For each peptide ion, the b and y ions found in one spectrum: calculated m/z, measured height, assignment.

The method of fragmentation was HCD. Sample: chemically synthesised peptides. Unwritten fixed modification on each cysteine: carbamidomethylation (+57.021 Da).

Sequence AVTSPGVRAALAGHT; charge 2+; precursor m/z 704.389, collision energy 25
[
120.066(200) y1+
171.113(1600) b2+
257.124(2300) y2+
272.160(1100) b3+
314.146(2100) y3+
359.193(300) b4+
385.183(1500) y4+
498.267(700) y5+
525.296(2900) y11++
568.812(2300) y12++
569.304(1400) y6+
576.330(200) b13++
619.336(5898) y13++
640.341(500) y7+
644.860(10000) b14++
668.870(500) y14++
768.436(300) b8+
796.442(400) y8+
910.510(700) b10+
952.532(400) y10+
1023.595(1801) b11+
1049.585(3501) y11+
1094.632(2500) b12+
1136.617(1100) y12+
1151.653(5000) b13+
1237.665(1200) y13+
]

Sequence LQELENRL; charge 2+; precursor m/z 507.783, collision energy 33
[
132.102(1600) y1+
242.150(2800) b2+
402.246(1801) y3+
442.235(2000) b7++
531.289(2700) y4+
644.373(3701) y5+
773.415(10000) y6+
901.474(1100) y7+
]

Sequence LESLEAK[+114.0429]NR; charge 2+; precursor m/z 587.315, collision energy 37
[
175.119(1801) y1+
243.134(5498) b2+
289.162(1300) y2+
330.166(2400) b3+
531.300(1000) y3+
602.337(6802) y4+
731.379(7402) y5+
844.464(2600) y6+
931.496(10000) y7+
1060.538(2000) y8+
]

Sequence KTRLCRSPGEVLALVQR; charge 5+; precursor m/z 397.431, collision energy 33
[
175.119(3101) y1+
201.627(500) y3++
258.169(200) y4++
303.178(5698) y2+
395.877(700) b10+++
402.246(6602) y3+
428.900(600) b11+++
451.753(100) b7++
490.273(100) b13+++
515.330(1700) y4+
528.790(200) b9++
586.367(600) y5+
593.311(10000) b10++
642.846(5601) b11++
699.388(3301) b12++
734.906(1801) b13++
]

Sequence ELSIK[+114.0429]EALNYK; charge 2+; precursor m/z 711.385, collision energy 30
[
147.113(2700) y1+
243.134(2600) b2+
310.176(3201) y2+
330.166(2300) b3+
424.219(4199) y3+
490.264(4800) y7++
537.303(2700) y4+
546.806(3201) y8++
590.322(5098) y9++
608.340(4099) y5+
646.864(800) y10++
685.388(600) b5+
737.383(8501) y6+
814.430(400) b6+
885.468(200) b7+
979.521(10000) y7+
998.552(300) b8+
1092.605(2000) y8+
1112.595(300) b9+
1179.637(4600) y9+
]

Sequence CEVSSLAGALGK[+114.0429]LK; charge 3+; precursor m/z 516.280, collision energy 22
[
147.113(700) y1+
260.197(700) y2+
290.081(600) b2+
336.724(2600) y5++
372.242(600) y6++
389.149(400) b3+
400.753(1899) y7++
436.272(1200) y8++
502.335(700) y3+
559.356(10000) y4+
563.213(600) b5+
579.846(400) y11++
629.380(500) y12++
672.440(4600) y5+
676.297(1600) b6+
743.477(700) y6+
747.334(400) b7+
800.499(2800) y7+
804.356(2100) b8+
871.536(800) y8+
875.393(3799) b9+
]